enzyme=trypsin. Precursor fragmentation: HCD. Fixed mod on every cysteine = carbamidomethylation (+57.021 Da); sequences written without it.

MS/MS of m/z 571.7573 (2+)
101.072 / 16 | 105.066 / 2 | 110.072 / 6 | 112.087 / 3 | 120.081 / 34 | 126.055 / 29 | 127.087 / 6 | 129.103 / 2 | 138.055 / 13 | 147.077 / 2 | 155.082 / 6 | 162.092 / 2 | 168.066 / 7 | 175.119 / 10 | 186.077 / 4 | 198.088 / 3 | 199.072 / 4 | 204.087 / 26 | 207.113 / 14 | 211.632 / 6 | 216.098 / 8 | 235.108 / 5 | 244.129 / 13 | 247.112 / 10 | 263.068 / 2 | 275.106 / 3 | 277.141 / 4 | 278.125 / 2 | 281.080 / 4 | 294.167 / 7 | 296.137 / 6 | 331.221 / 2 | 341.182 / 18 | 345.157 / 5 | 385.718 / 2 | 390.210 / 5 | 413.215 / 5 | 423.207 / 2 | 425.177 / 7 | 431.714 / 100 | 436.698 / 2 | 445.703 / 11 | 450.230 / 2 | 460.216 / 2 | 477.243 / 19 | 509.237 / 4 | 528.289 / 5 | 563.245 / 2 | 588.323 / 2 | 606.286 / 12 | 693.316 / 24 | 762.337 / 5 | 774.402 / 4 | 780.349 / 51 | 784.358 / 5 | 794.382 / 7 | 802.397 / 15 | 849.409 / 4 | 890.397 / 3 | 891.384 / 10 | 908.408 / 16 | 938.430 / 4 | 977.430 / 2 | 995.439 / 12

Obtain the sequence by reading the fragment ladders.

The precursor appears at m/z 571.7573 with charge 2+; its neutral mass is 1141.500 Da.

Start at 19.018 (water plus a proton) and follow the y series from the C-terminus:
y1 175.119: +156.101 = R
y3 390.210: +215.091 = a gap that fits N + T, or Q + S (order open)
y4 477.243: +87.033 = S
y5 606.286: +129.043 = perhaps E
y6 693.316: +87.030 = S
y7 780.349: +87.033 = S
y8 908.408: +128.059 = Q
y9 995.439: +87.031 = S
What is left from the last y ion to MH+: 147.07 = F

Partial sequence: FSQSS(129.043 Da)S(215.091 Da)R.

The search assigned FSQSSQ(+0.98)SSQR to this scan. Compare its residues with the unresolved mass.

- Q(+0.98): calculated 129.043, observed 129.043
- SQ: calculated 215.091, observed 215.091
Its calculated mass is 1141.500 Da, and the precursor gives 1141.500.

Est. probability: 99%
Marked peaks:
- y1, 175.119
- y3, 390.210
- y4, 477.243
- y5, 606.286
- y6, 693.316
- y7, 780.349
- y8, 908.408
- y9, 995.439
- b2, 235.108
- y4-NH3, 460.216
- y7-H2O, 762.337
- y8-H2O, 890.397
- y8-NH3, 891.384
- y8-H2O++, 445.703
- y9-H2O, 977.430
- b3-H2O, 345.157
- a2, 207.113
- precursor-NH3++, 563.245
- imm. Q, 101.072
- imm. R-NH3, 112.087
- imm. F, 120.081